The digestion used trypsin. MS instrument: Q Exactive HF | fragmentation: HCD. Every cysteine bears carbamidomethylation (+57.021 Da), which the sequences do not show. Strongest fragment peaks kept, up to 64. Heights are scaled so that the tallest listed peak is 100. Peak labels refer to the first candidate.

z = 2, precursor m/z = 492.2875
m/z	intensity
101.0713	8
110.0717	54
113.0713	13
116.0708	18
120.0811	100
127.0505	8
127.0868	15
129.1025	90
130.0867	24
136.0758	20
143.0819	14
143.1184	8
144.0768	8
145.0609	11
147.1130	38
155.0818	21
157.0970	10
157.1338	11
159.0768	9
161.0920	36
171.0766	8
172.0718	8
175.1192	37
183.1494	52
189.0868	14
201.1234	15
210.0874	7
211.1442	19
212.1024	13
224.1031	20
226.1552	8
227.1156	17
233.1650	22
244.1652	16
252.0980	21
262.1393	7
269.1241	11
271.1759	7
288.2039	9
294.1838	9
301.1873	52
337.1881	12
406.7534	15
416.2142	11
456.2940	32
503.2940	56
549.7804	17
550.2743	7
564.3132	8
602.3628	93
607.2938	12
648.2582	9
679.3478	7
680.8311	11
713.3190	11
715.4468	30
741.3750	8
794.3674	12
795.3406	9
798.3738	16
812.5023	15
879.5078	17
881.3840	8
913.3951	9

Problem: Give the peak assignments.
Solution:
| m/z | ion |
|---|---|
| 175.1192 | y1 +R |
| 288.2039 | y2 +I |
| 503.2940 | y4 +TN |
| 602.3628 | y5 +V |
| 715.4468 | y6 +I |
| 812.5023 | y7 +P |
| 406.7534 | y7^2+ |
| 172.0718 | b2 +NG |
| 269.1241 | b3 +P |
| 271.1759 | y2-NH3 |
| 252.0980 | b3-NH3 |
| 564.3132 | b6-H2O |
| 679.3478 | b7-NH3 |
| 144.0768 | a2 |

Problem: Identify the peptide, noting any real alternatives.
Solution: NGPIVTNIR (secure, 99%)

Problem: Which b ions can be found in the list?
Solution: b2 and b3.